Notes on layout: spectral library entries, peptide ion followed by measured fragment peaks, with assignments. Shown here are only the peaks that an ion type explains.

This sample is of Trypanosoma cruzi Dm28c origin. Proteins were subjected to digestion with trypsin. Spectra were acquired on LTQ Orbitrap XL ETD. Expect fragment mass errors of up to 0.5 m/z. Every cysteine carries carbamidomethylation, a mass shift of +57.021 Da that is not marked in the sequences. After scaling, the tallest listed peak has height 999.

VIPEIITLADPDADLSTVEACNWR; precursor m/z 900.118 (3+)
552.4 146 b(5)
635.3 587 y(4)
636.3 185 y(4) isotope
706.2 563 y(5)
707.2 219 y(5) isotope
766.5 252 b(7)
817.7 999 y(14)++
823.7 440 b(16)-H2O++
835.3 958 y(6)
836.3 621 y(6) isotope
910.6 159 y(16)++
934.5 308 y(7)
935.5 192 y(7) isotope
950.6 344 b(9)
1017.7 194 y(18)++
1035.5 283 y(8)
1065.7 313 b(10)
1066.7 168 b(10) isotope
1122.4 169 y(9)
ID confidence: secure

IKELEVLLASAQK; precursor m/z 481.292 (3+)
309.3 173 y(6)++
346.2 93 y(3)
356.8 103 b(6)++ or y(7)-H2O++
365.7 96 y(7)++
404.4 91 b(7)-H2O++
413.4 530 b(7)++
415.6 81 y(8)++
433.3 509 y(4)
434.3 83 y(4) isotope
486.3 93 y(5)-H2O
504.3 999 y(5)
584.6 63 b(11)++
613.4 109 b(5)
614.4 34 b(5) isotope
617.4 730 y(6)
618.4 220 y(6) isotope
648.6 93 b(12)++
712.4 286 b(6)
713.4 126 b(6) isotope
730.4 56 y(7)
825.5 372 b(7)
826.6 144 b(7) isotope
938.7 44 b(8)
ID confidence: secure

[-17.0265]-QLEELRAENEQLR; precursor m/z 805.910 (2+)
354.2 116 b(3)
416.3 200 y(3)
483.2 69 b(4)
508.5 75 y(8)++
545.4 82 y(4)
565.0 999 y(9)++
620.5 76 y(10)-H2O++
629.5 389 y(10)++
659.4 564 y(5)
660.4 115 y(5) isotope
724.4 107 a(6)
752.4 247 b(6)
753.4 114 b(6) isotope
770.4 122 y(6)-H2O
771.4 122 y(6)-NH3
823.5 98 b(7)
841.5 65 y(7)-H2O
842.5 137 y(7)-NH3
859.4 782 y(7)
860.4 271 y(7) isotope
952.5 319 b(8)
953.5 171 b(8) isotope
998.5 218 y(8)-NH3
999.5 155 y(8)-NH3 isotope
1066.5 173 b(9)
1067.5 85 b(9) isotope
1111.6 144 y(9)-NH3
1112.6 92 y(9)-NH3 isotope
1167.6 150 a(10)
1195.6 374 b(10)
1196.6 281 b(10) isotope
1306.6 79 b(11)-NH3
1323.6 171 b(11)
1324.6 63 b(11) isotope
1408.7 174 a(12)
1436.6 172 b(12)
1437.7 73 b(12) isotope
ID confidence: secure